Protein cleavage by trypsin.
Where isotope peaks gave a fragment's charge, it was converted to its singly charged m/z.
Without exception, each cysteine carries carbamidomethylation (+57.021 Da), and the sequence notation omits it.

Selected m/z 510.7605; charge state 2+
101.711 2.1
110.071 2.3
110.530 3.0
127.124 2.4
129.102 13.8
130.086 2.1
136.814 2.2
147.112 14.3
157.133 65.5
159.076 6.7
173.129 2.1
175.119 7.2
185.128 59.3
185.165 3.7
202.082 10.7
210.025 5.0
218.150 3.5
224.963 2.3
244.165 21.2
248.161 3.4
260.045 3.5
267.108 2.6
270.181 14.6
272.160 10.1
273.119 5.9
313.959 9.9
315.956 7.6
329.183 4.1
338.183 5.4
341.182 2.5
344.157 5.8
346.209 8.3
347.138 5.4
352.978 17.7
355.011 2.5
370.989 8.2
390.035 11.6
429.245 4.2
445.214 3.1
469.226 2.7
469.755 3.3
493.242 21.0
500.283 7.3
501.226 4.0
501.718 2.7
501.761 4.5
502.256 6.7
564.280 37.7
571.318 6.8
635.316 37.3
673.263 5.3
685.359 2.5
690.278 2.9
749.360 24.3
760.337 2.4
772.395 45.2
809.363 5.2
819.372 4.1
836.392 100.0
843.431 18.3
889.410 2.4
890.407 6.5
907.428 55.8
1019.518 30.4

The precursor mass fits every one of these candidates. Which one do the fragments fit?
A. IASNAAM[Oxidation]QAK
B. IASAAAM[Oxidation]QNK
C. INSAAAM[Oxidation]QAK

IASNAAM[Oxidation]QAK (A).

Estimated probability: 99%
Identified fragments:
mz,ion
129.10,y1-H2O
130.09,y1-NH3
147.11,y1
157.13,a2
159.08,AS internal
185.13,b2
202.08,SN internal
218.15,y2
244.17,a3
272.16,b3
273.12,ASN internal
329.18,y3-NH3
344.16,ASNA internal
346.21,y3
347.14,AM[Oxidation]Q internal
429.25,y4-CH4SO
445.21,y9-H2O++
493.24,y4
500.28,y5-CH4SO
564.28,y5
571.32,y6-CH4SO
635.32,y6
685.36,y7-CH4SO
749.36,y7
772.40,y8-CH4SO
819.37,y8-NH3
836.39,y8
843.43,y9-CH4SO
889.41,y9-H2O
890.41,y9-NH3
907.43,y9